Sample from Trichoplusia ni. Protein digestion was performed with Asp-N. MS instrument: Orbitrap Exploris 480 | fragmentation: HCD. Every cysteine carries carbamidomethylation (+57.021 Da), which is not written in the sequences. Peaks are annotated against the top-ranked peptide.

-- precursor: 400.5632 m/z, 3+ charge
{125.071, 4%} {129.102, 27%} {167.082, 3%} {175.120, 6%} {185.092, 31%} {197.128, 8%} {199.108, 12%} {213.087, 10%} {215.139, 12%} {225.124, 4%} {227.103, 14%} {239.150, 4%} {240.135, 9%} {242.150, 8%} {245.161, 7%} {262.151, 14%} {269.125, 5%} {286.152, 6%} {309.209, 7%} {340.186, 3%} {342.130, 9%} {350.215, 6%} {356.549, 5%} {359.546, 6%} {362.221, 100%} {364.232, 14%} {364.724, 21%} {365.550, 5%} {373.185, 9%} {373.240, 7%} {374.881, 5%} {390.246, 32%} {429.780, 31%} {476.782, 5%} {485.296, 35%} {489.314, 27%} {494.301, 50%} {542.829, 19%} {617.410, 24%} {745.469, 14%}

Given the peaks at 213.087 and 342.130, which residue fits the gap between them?
The gap amounts to 129.043; the matching residue is glutamate (E) at residue mass 129.043.

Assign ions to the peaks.
175.120 [y1+ +R], 262.151 [y2+ +S], 390.246 [y3+ +K], 489.314 [y4+ +V], 245.161 [y4++], 617.410 [y5+ +K], 309.209 [y5++], 745.469 [y6+ +Q], 373.240 [y6++], 429.780 [y7++ +I], 494.301 [y8++ +E], 542.829 [y9++ +P], 362.221 [y9+++], 213.087 [b2+ +DP], 342.130 [b3+ +E], 364.232 [y6-H2O++], 364.724 [y6-NH3++], 485.296 [y8-H2O++], 185.092 [a2+], 199.108 [internal PE-CO], 227.103 [internal PE], 242.150 [internal IQ], 340.186 [internal PEI]

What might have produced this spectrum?
  DPEIQKVKSR | 99%